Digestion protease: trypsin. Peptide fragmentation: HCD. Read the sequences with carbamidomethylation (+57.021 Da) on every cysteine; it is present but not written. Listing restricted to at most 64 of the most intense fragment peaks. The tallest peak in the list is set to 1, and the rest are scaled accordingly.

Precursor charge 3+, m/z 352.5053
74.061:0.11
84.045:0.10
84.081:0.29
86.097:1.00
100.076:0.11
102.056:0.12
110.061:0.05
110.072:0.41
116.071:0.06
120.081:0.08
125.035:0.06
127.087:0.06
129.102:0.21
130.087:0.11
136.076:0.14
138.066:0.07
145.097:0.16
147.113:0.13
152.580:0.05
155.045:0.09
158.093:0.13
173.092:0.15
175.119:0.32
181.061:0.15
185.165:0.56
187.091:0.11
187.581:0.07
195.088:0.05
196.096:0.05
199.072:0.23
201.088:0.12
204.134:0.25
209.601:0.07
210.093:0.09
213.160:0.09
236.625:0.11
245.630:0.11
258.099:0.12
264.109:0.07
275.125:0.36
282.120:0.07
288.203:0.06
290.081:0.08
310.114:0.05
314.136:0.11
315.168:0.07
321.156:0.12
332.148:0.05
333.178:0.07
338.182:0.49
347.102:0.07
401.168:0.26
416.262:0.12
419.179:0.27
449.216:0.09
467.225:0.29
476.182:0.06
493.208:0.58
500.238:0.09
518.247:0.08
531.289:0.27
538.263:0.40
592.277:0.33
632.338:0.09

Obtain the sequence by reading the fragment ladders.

Converting the precursor at m/z 352.5053 (3+) to neutral mass gives 1054.494 Da.

Start at 19.018 (water plus a proton) and follow the y series from the C-terminus:
y1 175.119: +156.101 = R
y2 338.182: +163.063 = Y
y3 467.225: +129.043 = E
y4 538.263: +71.038 = A
Spacing between the final y ion and MH+: 517.24 = unidentified residues

b-ion series, N-terminus onward, starting at 1.007 (a proton):
b2 275.125: +274.118 = a mass that would fit H + H
b3 332.148: +57.023 = G
b4 419.179: +87.031 = S
b5 518.247: +99.068 = V

Partial sequence: [274.118]GSVAEYR.

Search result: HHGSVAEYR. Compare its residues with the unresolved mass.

274.118: HH, 274.118 by calculation
Whole peptide: calculated 1054.494 Da, measured 1054.494.

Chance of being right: 99%
What each peak is: 84.045 (immonium E-18), 102.056 (immonium E), 110.072 (immonium H), 136.076 (immonium Y), 138.066 (b2^2), 158.093 (y1-17), 175.119 (y1), 201.088 (b4-18^2), 210.093 (b4^2), 264.109 (int(HGS-18)), 275.125 (b2), 282.120 (int(HGS)), 314.136 (b3-18), 315.168 (int(GSVA)), 321.156 (y2-17), 332.148 (b3), 338.182 (y2), 401.168 (b4-18), 419.179 (b4), 449.216 (y3-18), 467.225 (y3), 500.238 (b5-18), 518.247 (b5), 538.263 (y4)